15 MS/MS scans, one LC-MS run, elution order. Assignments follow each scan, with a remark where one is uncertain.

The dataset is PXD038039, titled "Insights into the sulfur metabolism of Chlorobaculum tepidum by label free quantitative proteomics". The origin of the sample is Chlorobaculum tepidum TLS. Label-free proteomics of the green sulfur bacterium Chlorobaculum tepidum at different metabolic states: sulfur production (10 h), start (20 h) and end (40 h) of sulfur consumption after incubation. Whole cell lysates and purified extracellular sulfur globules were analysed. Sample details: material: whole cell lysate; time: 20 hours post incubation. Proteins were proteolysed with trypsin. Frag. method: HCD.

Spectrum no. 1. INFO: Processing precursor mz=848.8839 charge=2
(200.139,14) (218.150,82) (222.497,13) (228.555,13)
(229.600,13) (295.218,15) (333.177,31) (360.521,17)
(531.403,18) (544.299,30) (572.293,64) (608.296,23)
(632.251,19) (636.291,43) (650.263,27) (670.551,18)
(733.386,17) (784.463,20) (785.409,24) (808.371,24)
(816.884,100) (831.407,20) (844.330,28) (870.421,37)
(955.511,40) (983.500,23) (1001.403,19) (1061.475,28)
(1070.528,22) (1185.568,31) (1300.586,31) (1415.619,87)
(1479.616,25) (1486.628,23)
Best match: RM(ox)QGFPGSGISDDDAK [90%]
Molecular formula: C69H109N21O27S
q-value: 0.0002
Assignments: 816.884 precursor-CH4SO++ | 1415.619 b14-CH4SO | 218.150 y2 | 572.293 b5-CH4SO | 636.291 b5 | 870.421 b9-CH4SO | 1300.586 b13-CH4SO | 1185.568 b12-CH4SO | 333.177 y3 | 1061.475 y11 | 650.263 y6 | 1479.616 b14 | 983.500 b10-CH4SO | 608.296 a5 | 632.251 y6-H2O | 200.139 y2-H2O

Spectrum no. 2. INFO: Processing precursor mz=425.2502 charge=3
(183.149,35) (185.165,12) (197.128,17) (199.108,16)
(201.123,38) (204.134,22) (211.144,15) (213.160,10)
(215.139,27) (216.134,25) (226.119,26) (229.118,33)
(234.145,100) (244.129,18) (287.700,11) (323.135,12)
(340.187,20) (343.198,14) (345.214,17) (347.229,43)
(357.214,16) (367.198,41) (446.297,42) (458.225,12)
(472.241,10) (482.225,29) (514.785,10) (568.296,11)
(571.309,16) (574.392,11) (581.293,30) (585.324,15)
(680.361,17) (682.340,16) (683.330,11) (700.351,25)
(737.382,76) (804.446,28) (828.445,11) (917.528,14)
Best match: KVEIDDKVISK [99%]
Molecular formula: C56H100N14O19
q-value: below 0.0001
Assignments: 234.145 y2 | 347.229 y3 | 446.297 y4 | 201.123 int. IS | 229.118 int. VE | 804.446 y7 | 215.139 y4-NH3++ | 216.134 y2-H2O | 700.351 b6 | 340.187 b3-NH3 | 244.129 int. DK | 345.214 y6++ | 682.340 b6-H2O | 357.214 b3 | 585.324 b5 | 211.144 b2-NH3 | 917.528 y8 | 343.198 int. DKV | 458.225 int. DDKV | 185.165 int. VI-CO | 287.700 y5++ | 574.392 y5 | 568.296 b5-NH3 | 683.330 b6-NH3 | 828.445 b7 | 472.241 int. IDDK | 514.785 y9-H2O++ | 213.160 int. VI
Probable second peptide in the scan: IGVVDYGK, charge 2, m/z 425.74; its peaks: 204.134 y2 | 367.198 y3 | 482.225 y4 | 581.293 y5 | 680.361 y6 | 737.382 y7

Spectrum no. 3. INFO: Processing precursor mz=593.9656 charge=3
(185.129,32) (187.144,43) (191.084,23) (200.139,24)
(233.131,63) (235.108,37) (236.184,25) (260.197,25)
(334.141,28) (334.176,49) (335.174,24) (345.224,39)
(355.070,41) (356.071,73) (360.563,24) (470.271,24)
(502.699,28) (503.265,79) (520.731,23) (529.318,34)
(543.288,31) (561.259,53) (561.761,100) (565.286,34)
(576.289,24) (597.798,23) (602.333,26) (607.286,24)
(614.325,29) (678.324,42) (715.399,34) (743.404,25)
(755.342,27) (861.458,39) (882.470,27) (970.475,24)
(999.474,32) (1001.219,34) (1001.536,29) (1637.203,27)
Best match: GKNVAVFGGGNTAM(ox)DAVR [90%]
Molecular formula: C74H122N24O25S
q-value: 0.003
Assignments: 678.324 y6 | 345.224 y3 | 543.288 y5-CH4SO | 614.325 y6-CH4SO | 607.286 y5 | 470.271 b5

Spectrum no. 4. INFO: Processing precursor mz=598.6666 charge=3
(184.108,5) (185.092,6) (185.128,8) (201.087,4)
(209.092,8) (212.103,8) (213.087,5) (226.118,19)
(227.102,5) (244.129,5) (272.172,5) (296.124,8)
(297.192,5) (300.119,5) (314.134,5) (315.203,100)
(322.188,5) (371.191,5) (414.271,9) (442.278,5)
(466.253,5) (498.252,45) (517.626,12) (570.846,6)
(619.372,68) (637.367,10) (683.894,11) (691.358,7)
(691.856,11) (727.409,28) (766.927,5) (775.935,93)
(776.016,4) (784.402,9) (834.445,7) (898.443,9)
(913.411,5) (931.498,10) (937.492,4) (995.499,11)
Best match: DKPSEPLGTASIRPIGR [90%]
Molecular formula: C77H132N24O25
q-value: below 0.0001
Assignments: 775.935 y15++ | 619.372 y12++ | 727.409 y14++ | 226.118 b2-H2O | 517.626 y15+++ | 683.894 y13++ | 296.124 int. PSE-H2O | 185.092 int. PS | 570.846 y11++ | 227.102 b2-NH3 | 442.278 y4 | 314.134 int. PSE | 244.129 b2 | 766.927 y15-H2O++

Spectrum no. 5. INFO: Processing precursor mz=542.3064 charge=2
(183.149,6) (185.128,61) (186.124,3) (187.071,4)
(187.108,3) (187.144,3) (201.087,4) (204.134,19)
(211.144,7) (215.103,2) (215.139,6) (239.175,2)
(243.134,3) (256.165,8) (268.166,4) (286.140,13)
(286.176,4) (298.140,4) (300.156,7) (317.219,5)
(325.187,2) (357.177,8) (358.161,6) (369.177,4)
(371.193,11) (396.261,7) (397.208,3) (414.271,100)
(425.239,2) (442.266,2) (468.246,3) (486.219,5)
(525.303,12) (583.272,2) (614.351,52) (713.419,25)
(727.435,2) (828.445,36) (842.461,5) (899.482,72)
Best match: ALADVAEPLGK [99%]
Molecular formula: C48H82N12O16
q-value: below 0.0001
Assignments: 414.271 y4 | 899.482 y9 | 185.128 b2 | 614.351 y6 | 828.445 y8 | 713.419 y7 | 204.134 y2 | 286.140 int. ADV | 525.303 y5-H2O | 371.193 b4 | 256.165 b3 | 357.177 int. ADVA | 300.156 int. LAD | 396.261 y4-H2O | 211.144 int. PL | 183.149 int. PL-CO | 317.219 y3 | 268.166 int. PLG | 187.071 int. AD | 201.087 int. AE | 298.140 int. AEP | 187.108 y2-NH3 | 186.124 y2-H2O | 397.208 int. VAEP | 215.103 int. DV

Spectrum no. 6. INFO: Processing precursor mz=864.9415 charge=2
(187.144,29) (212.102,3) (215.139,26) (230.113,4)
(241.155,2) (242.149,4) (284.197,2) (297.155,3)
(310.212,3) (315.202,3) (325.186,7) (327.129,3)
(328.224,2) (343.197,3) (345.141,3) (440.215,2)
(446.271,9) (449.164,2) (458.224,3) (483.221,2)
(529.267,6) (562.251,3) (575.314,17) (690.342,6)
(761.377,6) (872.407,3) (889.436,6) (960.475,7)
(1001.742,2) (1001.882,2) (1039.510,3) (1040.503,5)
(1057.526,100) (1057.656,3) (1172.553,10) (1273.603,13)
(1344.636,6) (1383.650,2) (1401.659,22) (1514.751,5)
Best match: TLIGATDPAQADEGTIR [99%]
Molecular formula: C72H121N21O28
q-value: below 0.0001
Assignments: 1057.526 y10 | 187.144 a2 | 215.139 b2 | 1401.659 y14 | 575.314 y5 | 1273.603 y12 | 1172.553 y11 | 446.271 y4 | 960.475 y9 | 761.377 y7 | 889.436 y8 | 1344.636 y13 | 690.342 y6 | 529.267 y10++ | 1040.503 y10-NH3 | 1514.751 y15 | 230.113 int. GAT | 242.149 int. IGA | 1039.510 y10-H2O | 297.155 int. PAQ | 343.197 int. IGAT | 345.141 int. GATD | 212.102 int. GAT-H2O | 310.212 b3-H2O | 872.407 y8-NH3 | 1383.650 y14-H2O | 483.221 int. PAQAD | 284.197 int. LIG | 328.224 b3

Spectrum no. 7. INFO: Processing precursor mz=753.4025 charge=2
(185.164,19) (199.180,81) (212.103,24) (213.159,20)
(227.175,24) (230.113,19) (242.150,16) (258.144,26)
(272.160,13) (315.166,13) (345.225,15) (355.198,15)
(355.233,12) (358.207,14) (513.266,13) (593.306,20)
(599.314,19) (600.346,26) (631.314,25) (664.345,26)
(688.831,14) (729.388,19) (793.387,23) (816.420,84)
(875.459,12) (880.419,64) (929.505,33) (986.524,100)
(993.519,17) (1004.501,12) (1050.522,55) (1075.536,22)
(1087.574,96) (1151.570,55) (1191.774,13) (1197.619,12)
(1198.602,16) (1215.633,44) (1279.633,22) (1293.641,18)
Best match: IIQTGLSEATM(ox)AVR [99%]
Molecular formula: C63H112N18O22S
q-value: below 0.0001
Assignments: 986.524 y10-CH4SO | 1087.574 y11-CH4SO | 816.420 y8-CH4SO | 199.180 a2 | 880.419 y8 | 1050.522 y10 | 1151.570 y11 | 1215.633 y12-CH4SO | 929.505 y9-CH4SO | 600.346 y6-CH4SO | 664.345 y6 | 258.144 int. GLS | 631.314 y12-H2O++ | 227.175 b2 | 793.387 y7 | 1279.633 y12 | 593.306 y5 | 729.388 y7-CH4SO | 345.225 y3 | 272.160 int. TGL | 355.233 b3

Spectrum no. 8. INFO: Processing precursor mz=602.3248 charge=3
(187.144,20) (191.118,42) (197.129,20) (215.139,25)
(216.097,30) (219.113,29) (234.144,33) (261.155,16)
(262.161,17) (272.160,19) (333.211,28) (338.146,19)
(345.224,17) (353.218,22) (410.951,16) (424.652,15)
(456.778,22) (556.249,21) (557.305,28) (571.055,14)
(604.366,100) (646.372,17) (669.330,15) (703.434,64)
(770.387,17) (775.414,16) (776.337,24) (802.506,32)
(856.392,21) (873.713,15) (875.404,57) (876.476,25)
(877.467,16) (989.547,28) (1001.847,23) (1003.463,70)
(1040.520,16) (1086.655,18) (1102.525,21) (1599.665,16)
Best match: FAAEHYGVQVVGITVSK [99%]
Molecular formula: C83H129N21O24
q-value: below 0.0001
Assignments: 604.366 y6 | 1003.463 b9 | 703.434 y7 | 875.404 b8 | 191.118 a2 | 234.144 y2 | 802.506 y8 | 219.113 b2 | 333.211 y3 | 215.139 int. IT | 776.337 b7 | 456.778 y9-H2O++ | 1102.525 b10 | 556.249 b5 | 187.144 int. IT-CO | 197.129 int. IT-H2O | 272.160 int. GIT | 338.146 int. AEH | 1086.655 y11

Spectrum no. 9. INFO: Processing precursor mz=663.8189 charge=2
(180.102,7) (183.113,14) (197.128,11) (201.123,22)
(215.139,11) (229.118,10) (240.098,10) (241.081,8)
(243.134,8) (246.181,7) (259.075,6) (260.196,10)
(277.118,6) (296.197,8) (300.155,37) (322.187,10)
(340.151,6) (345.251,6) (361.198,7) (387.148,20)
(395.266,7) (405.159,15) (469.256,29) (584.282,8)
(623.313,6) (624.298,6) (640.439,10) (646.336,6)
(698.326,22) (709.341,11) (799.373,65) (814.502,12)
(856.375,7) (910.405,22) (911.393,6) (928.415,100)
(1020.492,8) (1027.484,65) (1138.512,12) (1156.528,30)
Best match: GLEVETNDFFR [99%]
Molecular formula: C59H87N15O20
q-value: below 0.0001
Assignments: 928.415 y7 | 1027.484 y8 | 799.373 y6 | 300.155 b3 | 1156.528 y9 | 469.256 y3 | 698.326 y5 | 910.405 y7-H2O | 201.123 int. EV-CO | 1138.512 y9-H2O | 215.139 int. LE-CO | 322.187 y2 | 229.118 int. EV | 243.134 int. LE | 584.282 y4 | 911.393 y7-NH3

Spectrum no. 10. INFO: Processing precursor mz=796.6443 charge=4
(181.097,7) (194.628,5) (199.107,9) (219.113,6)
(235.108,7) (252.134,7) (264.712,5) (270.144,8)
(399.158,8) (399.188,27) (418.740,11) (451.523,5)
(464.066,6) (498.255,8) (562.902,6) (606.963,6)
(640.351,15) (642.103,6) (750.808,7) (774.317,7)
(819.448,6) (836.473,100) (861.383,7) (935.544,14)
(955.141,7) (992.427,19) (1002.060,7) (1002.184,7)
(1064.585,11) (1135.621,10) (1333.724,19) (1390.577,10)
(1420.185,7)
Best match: FADQVYHMPEDGLYAIPTAEVPVTNLHR [90%]
Molecular formula: C144H215N37O43S
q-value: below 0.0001
Assignments: 836.473 y7 | 399.188 int. PTAE | 992.427 b8 | 1333.724 y12 | 640.351 y5 | 935.544 y8 | 1064.585 y9 | 418.740 y7++ | 1390.577 b12 | 1135.621 y10 | 199.107 int. PT | 498.255 int. PTAEV | 270.144 int. PTA | 252.134 int. PTA-H2O | 181.097 int. PT-H2O | 235.108 int. YA | 861.383 b7 | 819.448 y7-NH3 | 219.113 b2

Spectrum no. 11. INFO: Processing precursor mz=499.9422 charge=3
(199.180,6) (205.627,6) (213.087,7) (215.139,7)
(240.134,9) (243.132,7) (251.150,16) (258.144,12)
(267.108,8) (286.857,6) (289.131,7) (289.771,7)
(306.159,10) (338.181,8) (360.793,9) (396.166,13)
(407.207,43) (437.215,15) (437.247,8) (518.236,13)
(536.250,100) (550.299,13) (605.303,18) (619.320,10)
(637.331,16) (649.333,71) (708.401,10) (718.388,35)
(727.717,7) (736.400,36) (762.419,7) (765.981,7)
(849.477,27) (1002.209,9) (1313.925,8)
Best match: GELHLSVLIETMR [99%]
Molecular formula: C65H112N18O20S
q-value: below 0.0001
Assignments: 536.250 y4 | 649.333 y5 | 407.207 y3 | 736.400 b7 | 718.388 b7-H2O | 849.477 b8 | 637.331 b6 | 251.150 int. LH | 437.215 b4 | 518.236 y4-H2O | 550.299 b5 | 708.401 a7 | 306.159 y2 | 619.320 b6-H2O | 338.181 int. HLS | 762.419 y6 | 215.139 int. EL-CO | 289.131 y2-NH3 | 243.132 int. EL

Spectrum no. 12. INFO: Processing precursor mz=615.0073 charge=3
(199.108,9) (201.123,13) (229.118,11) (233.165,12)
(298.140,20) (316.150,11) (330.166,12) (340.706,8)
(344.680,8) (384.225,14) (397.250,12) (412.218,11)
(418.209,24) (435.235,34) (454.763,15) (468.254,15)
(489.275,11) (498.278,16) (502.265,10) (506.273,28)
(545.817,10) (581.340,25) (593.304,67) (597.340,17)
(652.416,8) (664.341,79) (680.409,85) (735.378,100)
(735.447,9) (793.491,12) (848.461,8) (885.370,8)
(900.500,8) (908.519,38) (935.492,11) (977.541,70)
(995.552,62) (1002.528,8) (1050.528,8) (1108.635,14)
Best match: RPVDLVLDSLAASAPYR [99%]
Molecular formula: C82H135N23O25
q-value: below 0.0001
Assignments: 735.378 y7 | 680.409 b6 | 664.341 y6 | 977.541 b9-H2O | 593.304 y5 | 995.552 b9 | 908.519 b8 | 435.235 y3 | 506.273 y4 | 581.340 b5 | 418.209 y3-NH3 | 298.140 int. LDS-H2O | 498.278 b9++ | 468.254 b4 | 454.763 b8++ | 1108.635 b10 | 201.123 int. SL | 397.250 b7++ | 793.491 b7 | 229.118 int. DL | 935.492 y9 | 489.275 b9-H2O++ | 316.150 int. LDS | 545.817 b10-H2O++ | 1050.528 y10 | 340.706 b6++ | 652.416 a6 | 848.461 y8

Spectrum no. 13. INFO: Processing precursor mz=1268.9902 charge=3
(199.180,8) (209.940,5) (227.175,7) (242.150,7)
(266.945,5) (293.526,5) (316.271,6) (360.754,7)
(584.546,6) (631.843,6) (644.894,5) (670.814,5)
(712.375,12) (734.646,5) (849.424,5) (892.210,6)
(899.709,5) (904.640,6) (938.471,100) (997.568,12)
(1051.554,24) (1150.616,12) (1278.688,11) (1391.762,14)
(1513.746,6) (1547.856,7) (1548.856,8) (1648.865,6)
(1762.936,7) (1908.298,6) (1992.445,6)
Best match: IIEAQSLKNPDSESGQVM(ox)VNTGVLQVIPEGYGFLR [90%]
Molecular formula: C167H270N44O55S
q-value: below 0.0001
Assignments: 938.471 y8 | 1051.554 y9 | 1391.762 y12 | 712.375 y6 | 1150.616 y10 | 997.568 b9 | 1278.688 y11 | 1548.856 y14 iso1 | 199.180 a2 | 227.175 b2 | 1762.936 y16 | 242.150 int. LQ | 1547.856 y14 | 849.424 b16++

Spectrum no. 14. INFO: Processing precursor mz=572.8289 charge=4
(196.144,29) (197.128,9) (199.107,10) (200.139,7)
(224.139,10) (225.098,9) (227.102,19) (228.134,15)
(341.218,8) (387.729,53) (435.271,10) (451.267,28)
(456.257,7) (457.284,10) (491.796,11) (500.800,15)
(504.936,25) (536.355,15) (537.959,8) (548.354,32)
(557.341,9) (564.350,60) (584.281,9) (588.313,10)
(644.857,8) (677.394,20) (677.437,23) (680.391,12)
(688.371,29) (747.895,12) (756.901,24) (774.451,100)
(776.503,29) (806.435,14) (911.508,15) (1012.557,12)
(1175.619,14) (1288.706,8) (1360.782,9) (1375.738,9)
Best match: TWIAFGVVGLMLAGAIAM(ox)IPLK [60%]
Assignments: 500.800 y10++ | 1175.619 b11 | 557.341 y11++ | 1288.706 b12

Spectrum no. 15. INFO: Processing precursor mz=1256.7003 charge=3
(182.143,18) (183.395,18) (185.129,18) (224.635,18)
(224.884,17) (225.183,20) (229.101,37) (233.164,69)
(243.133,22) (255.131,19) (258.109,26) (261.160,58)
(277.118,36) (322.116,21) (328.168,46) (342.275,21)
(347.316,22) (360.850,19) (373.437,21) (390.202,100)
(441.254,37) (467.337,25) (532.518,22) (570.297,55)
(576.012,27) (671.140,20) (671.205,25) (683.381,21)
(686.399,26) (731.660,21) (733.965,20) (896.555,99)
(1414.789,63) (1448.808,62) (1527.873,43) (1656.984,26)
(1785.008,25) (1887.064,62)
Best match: IFELAGELPMVIEIVDITEKIEEFLPVVEALLR [60%]
Assignments: 390.202 b3 | 896.555 y8 | 233.164 a2 | 1414.789 y12 | 261.160 b2 | 570.297 int. PMVIE | 328.168 int. PMV | 1527.873 y13 | 441.254 int. LPMV | 258.109 int. AGE | 1785.008 y15 | 683.381 int. PMVIEI